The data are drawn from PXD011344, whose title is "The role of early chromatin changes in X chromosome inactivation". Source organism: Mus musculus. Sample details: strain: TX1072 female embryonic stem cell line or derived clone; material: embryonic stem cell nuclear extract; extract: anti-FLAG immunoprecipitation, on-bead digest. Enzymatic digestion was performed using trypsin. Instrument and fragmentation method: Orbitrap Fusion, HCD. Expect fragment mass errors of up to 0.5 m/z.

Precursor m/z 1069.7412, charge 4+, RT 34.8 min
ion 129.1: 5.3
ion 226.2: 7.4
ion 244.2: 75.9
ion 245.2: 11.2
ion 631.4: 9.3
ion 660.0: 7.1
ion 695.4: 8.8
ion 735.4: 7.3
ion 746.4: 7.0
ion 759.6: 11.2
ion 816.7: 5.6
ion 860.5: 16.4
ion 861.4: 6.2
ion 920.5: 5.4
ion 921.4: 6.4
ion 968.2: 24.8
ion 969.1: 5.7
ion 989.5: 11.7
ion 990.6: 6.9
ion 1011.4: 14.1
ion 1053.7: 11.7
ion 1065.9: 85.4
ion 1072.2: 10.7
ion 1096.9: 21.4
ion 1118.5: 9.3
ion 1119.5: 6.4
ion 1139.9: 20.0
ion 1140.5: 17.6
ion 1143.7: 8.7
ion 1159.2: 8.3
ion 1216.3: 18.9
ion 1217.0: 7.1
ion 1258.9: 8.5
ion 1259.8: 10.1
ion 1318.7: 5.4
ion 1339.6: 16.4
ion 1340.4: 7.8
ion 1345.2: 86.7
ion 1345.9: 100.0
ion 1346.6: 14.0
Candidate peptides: {"VRQYTSPEEIDAQLQAEKQKANEEDEQEEGGDGASGDPK": "90%"}
Theoretical neutral mass: 4274.9323 Da; Error: +0.8 ppm; Explained intensity: 54%; Protein: 28 kDa heat- and acid-stable phosphoprotein (Pdap1, Q3UHX2); Location: 14-52; Neutral mass: 4274.936 Da
Peaks accounted for:
* 244.2 = y2 +PK
* 631.4 = y7
* 746.4 = y8 +D
* 860.5 = y10 +GG
* 989.5 = y11 +E
* 1118.5 = y12 +E
* 816.7 = y23+++
* 1259.8 = y24++ +A
* 920.5 = y26+++ +LQ
* 735.4 = b6
* 1318.7 = b11
* 660.0 = b11++
* 695.4 = b12++ +A
* 759.6 = b13++ +Q
* 968.2 = b25+++
* 1053.7 = b27+++ +EQ
* 1096.9 = b28+++ +E
* 1139.9 = b29+++ +E
* 1258.9 = b34+++
* 1345.2 = b37+++ +SGD
* 226.2 = y2-H2O
* 861.4 = y10 isotope
* 990.6 = y11 isotope
* 1119.5 = y12 isotope